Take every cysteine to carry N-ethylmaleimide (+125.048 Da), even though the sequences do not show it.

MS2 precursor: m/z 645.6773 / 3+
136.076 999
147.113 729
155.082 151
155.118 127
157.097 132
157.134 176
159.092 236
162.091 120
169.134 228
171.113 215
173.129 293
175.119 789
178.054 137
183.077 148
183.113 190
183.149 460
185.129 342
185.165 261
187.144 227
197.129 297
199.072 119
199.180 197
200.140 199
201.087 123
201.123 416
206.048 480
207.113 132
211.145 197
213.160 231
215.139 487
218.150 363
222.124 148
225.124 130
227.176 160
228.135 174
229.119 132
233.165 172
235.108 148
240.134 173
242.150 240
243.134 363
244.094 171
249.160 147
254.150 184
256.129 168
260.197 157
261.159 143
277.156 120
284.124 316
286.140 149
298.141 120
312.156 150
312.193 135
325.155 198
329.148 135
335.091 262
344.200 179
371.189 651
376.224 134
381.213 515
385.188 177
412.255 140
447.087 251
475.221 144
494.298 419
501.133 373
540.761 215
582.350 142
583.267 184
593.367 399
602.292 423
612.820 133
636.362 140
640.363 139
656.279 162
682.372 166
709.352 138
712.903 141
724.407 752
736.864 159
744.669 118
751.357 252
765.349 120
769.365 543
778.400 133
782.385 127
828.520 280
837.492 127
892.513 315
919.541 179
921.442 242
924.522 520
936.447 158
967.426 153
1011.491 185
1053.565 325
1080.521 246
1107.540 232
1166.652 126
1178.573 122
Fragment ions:
immonium Y	136.08
y1	147.11
a2	200.14
y2-NH3	201.12
y2	218.15
b2	228.14
LMV internal	344.20
VLY internal	376.22
y3	381.21
b7^2+	385.19
y4	494.30
b10-H2O^2+	540.76
b5	583.27
y5	593.37
y6	724.41
b7-H2O	751.36
b7	769.37
y7	837.49
y8	924.52
b9	1011.49
y9	1053.57
b10-H2O	1080.52
y10	1166.65
Interpretation: INAHM[+15.9949]SVIESLMVLYAK [0.99]
Molecular formula: C86H143N21O25S2; Error: +4.9 ppm; Cleavages seen: 12 of 16; Order not shown by the fragments: I1-N2, A3-M5, S6-V7

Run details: This one is from Drosophila melanogaster. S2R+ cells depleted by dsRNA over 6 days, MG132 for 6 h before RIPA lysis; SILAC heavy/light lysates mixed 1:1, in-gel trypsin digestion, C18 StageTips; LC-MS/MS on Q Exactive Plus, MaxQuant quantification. Sample conditions: strain: S2R+; material: cells; genotype: control knockdown (lacZ dsRNA). Digestion protease: trypsin. Fragment spectra were generated by HCD and measured on Q Exactive Plus.